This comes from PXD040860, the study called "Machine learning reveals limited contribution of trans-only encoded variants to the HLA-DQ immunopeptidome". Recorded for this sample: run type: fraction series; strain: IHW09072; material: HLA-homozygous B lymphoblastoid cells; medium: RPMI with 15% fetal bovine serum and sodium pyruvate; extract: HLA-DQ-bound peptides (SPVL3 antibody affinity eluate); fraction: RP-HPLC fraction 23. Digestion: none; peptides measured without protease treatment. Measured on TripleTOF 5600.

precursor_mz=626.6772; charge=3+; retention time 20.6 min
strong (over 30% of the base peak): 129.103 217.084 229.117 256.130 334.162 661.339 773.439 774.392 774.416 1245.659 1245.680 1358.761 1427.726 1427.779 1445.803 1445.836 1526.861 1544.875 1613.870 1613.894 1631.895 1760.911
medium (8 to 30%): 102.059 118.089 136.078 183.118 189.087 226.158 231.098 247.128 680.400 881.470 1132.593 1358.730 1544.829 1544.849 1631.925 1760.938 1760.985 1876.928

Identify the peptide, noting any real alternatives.
1. GPKGTGYIKTELISVSEV (0.99)

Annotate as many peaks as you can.
- 247.128: y2
- 334.162: y3
- 661.339: b7
- 774.416: b8
- 1132.593: b11
- 1245.680: b12
- 1358.761: b13
- 1445.803: b14
- 1544.875: b15
- 1631.895: b16
- 1760.938: b17
- 229.117: y2-18
- 1427.779: b14-18
- 1526.861: b15-18
- 1613.894: b16-18
- 231.098: int TE
- 136.078: immonium Y